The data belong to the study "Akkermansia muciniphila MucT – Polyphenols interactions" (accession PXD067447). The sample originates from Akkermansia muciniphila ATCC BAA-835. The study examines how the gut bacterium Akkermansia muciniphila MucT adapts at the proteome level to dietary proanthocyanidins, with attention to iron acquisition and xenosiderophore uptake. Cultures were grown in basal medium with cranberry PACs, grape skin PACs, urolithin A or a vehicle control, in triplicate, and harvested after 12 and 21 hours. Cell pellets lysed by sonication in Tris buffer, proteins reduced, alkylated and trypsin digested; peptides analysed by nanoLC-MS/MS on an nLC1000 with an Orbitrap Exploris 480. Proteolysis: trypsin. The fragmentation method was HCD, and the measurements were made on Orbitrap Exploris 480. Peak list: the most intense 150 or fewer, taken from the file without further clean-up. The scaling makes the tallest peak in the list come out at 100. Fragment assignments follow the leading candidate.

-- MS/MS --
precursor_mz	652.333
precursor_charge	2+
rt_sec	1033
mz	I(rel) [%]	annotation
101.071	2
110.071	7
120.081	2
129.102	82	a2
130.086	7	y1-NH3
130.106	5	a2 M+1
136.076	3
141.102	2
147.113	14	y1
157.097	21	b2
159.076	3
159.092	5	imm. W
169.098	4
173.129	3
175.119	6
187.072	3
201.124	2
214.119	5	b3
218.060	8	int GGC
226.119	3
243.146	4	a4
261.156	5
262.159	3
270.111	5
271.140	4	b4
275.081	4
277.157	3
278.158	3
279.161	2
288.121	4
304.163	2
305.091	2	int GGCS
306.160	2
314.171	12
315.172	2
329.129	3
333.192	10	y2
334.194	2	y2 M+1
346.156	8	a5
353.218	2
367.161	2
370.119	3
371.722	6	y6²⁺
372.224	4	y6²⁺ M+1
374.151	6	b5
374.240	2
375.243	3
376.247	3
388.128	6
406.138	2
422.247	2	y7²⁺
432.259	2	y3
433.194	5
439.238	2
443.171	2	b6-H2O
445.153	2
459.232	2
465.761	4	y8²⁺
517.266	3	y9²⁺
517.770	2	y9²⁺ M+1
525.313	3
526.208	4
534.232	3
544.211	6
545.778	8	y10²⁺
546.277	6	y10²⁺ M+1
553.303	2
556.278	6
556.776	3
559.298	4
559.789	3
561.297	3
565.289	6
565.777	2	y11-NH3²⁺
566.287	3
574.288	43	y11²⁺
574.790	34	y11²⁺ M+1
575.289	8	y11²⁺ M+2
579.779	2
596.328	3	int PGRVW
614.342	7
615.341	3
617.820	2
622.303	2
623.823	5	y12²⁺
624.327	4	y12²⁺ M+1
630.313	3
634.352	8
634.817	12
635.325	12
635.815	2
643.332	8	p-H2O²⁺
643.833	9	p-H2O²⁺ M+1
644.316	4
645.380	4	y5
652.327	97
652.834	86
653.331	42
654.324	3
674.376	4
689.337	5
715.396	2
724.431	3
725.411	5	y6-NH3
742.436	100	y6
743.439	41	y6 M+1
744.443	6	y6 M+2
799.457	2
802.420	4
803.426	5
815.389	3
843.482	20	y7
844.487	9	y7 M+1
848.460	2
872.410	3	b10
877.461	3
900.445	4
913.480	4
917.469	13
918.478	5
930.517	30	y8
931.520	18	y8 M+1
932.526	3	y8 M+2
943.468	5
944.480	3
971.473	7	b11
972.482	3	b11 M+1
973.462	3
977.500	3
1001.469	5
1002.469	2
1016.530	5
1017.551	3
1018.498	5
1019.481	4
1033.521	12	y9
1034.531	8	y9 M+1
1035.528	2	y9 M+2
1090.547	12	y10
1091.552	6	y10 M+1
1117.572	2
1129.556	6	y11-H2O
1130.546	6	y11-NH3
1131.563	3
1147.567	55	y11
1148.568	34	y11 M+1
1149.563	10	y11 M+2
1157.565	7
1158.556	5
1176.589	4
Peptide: GVGGCSTPGRVWK, confident
Modifications: none
Calculated mass: 1302.6503 Da
Bonds covered: 11 of 12
Peptide ends: one end was not made by the enzyme